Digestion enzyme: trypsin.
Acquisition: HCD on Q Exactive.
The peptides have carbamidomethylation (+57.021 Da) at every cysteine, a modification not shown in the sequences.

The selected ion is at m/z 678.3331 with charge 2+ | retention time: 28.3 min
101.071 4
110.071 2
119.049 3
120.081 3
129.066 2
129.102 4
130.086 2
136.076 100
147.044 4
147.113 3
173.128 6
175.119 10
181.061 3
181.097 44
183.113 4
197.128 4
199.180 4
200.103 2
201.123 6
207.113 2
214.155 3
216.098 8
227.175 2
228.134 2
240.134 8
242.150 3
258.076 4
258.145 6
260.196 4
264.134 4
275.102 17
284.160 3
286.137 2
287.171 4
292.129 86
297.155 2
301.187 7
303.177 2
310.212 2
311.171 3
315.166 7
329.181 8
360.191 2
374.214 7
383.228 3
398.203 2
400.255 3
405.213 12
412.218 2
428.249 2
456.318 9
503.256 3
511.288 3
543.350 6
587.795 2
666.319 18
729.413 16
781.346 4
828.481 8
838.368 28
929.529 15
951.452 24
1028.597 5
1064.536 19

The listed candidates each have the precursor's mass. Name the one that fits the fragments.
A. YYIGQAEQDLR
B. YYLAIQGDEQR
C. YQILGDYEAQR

Option C, YQILGDYEAQR. Matched b and y ions by option: 1 for A, 2 for B and 11 for C.

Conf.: confident, 99%
Peak labels:
101.071 → imm(Q)
136.076 → imm(Y)
175.119 → y1
199.180 → int IL-CO
200.103 → int AQ
214.155 → int QI-CO
227.175 → int IL
242.150 → int QI
264.134 → a2
275.102 → b2-NH3
286.137 → int LGD
292.129 → b2
303.177 → y2
374.214 → y3
405.213 → b3
503.256 → y4
587.795 → y10-H2O²⁺
666.319 → y5
781.346 → y6
838.368 → y7
951.452 → y8
1064.536 → y9
Another precursor seems to contribute: LSGAVTVGESPVLK (2+, m/z 678.89): y1 147.113, b2 201.123, b3 258.145, y2 260.196, b4 329.181, b5 428.249, y4 456.318, y5 543.350, y7 729.413, y8 828.481, y9 929.529, y10 1028.597